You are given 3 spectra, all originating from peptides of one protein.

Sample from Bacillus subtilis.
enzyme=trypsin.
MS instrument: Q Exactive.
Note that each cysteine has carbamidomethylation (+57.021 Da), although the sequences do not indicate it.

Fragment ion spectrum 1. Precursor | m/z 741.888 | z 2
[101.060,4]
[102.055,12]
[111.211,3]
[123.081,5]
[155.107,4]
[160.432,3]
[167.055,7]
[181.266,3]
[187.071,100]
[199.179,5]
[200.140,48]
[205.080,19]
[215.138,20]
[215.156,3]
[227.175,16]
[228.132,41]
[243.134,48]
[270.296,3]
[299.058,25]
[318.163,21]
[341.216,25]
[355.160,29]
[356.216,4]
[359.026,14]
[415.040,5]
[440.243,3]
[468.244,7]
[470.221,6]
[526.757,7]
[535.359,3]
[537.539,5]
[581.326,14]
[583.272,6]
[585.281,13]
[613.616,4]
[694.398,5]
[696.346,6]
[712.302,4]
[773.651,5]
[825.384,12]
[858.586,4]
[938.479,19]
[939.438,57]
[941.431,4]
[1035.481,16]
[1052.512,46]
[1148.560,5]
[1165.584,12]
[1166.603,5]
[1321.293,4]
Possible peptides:
  NLLEDPEQLLLEG, almost certain
Peak annotations:
102.055  imm(E)
187.071  y2-H2O+
199.179  internal LL-CO
200.140  a2+
205.080  y2+
215.138  internal LE-CO
227.175  internal LL
228.132  b2+
243.134  internal LE
318.163  y3+
341.216  b3+
355.160  internal PEQ
356.216  internal LLE
468.244  internal PEQL
581.326  internal PEQLL
585.281  b5+
939.438  b8+
1035.481  b9-NH3+
1052.512  b9+
1148.560  b10-NH3+

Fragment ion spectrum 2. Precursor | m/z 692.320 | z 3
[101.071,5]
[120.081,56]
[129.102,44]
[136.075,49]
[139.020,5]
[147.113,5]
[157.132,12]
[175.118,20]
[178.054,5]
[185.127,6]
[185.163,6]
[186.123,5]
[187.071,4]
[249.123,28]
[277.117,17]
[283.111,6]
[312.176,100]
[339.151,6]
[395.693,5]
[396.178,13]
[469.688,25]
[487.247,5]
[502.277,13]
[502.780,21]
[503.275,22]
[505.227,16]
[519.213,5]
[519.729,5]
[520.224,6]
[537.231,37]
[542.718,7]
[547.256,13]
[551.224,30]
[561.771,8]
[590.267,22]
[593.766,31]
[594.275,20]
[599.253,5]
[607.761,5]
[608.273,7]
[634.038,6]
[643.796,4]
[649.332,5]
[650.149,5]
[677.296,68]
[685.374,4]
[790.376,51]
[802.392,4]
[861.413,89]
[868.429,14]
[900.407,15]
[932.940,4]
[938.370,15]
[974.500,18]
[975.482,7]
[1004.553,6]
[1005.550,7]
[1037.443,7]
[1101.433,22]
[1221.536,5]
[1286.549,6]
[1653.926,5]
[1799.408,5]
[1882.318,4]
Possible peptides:
  FENRPM[Oxidation]M[Oxidation]YIALSYDHR, almost certain
Peak annotations:
120.081  imm(F)
136.075  imm(Y)
157.132  internal IA-CO
175.118  y1+
185.127  internal IA
249.123  a2+
277.117  b2+
312.176  y2+
339.151  y5++
395.693  y6++
396.178  b6++
469.688  b7++
542.718  b8-NH3++
547.256  b4+
551.224  b8++
590.267  y4+
599.253  b9-NH3++
607.761  b9++
677.296  y5+
790.376  y6+
861.413  y7+
938.370  b7+
974.500  y8+
1037.443  b8-CH4SO+
1101.433  b8+

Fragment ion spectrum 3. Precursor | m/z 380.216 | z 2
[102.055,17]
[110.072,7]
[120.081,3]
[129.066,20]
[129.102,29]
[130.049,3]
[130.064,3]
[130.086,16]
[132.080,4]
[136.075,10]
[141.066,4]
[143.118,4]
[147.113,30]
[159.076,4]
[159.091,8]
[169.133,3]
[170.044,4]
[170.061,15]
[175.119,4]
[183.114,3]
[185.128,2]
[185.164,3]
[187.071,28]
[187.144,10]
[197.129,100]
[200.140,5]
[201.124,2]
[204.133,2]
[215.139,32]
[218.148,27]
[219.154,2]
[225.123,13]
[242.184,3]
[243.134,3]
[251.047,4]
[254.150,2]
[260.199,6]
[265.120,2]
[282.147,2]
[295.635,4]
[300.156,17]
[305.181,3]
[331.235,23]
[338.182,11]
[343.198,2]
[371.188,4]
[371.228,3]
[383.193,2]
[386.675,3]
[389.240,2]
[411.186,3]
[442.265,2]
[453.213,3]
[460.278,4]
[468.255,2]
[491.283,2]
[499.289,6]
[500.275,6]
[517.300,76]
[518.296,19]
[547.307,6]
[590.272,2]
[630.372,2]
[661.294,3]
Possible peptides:
  EIGELAK, almost certain
Peak annotations:
102.055  a1+
129.102  y1-H2O+
130.086  y1-NH3+
147.113  y1+
159.076  internal GE-CO
185.128  internal LA
187.071  internal GE
200.140  y2-H2O+
201.124  y2-NH3+
215.139  a2+
218.148  y2+
225.123  b2-H2O+
243.134  b2+
282.147  b3-H2O+
300.156  b3+
331.235  y3+
411.186  b4-H2O+
442.265  y4-H2O+
460.278  y4+
499.289  y5-H2O+
500.275  y5-NH3+
517.300  y5+

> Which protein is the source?
Dihydrolipoyllysine-residue succinyltransferase component of 2-oxoglutarate dehydrogenase complex (odhB, P16263).

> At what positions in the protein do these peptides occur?
EIGELAK (309-315), FENRPMMYIALSYDHR (374-389), NLLEDPEQLLLEG (405-417).

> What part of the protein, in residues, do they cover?
The sequence coverage is 36 of 417 residues, equal to 9%.